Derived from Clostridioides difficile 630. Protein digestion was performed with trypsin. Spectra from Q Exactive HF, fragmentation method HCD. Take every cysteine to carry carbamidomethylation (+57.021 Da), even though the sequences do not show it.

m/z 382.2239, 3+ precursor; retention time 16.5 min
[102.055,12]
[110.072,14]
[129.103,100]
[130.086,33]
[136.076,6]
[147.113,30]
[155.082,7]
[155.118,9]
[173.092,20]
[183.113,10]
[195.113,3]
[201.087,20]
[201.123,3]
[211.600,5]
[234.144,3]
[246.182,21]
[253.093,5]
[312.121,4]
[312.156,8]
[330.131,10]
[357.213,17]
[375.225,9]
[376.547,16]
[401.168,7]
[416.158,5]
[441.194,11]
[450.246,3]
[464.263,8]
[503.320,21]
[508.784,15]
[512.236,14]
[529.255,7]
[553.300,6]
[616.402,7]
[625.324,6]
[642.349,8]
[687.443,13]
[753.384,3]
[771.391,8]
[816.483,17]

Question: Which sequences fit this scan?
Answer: KAEEALKEVK (confidence 0.99)

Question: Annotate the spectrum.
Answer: 102.055 = E immonium | 129.103 = y1-H2O | 130.086 = y1-NH3 | 147.113 = y1 | 173.092 = internal AE-CO | 183.113 = b2-NH3 | 201.087 = internal AE | 246.182 = y2 | 312.121 = internal AEE-H2O | 312.156 = b3-NH3 | 330.131 = internal AEE | 357.213 = y3-H2O | 375.225 = y3 | 376.547 = parent-NH3 3+ | 401.168 = internal AEEA | 441.194 = b4-NH3 | 450.246 = b8 2+ | 464.263 = y8-H2O 2+ | 503.320 = y4 | 508.784 = y9 2+ | 512.236 = b5-NH3 | 529.255 = b5 | 616.402 = y5 | 625.324 = b6-NH3 | 642.349 = b6 | 687.443 = y6 | 816.483 = y7

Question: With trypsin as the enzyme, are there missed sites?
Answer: Number missed: 2, directly after K1 and K7.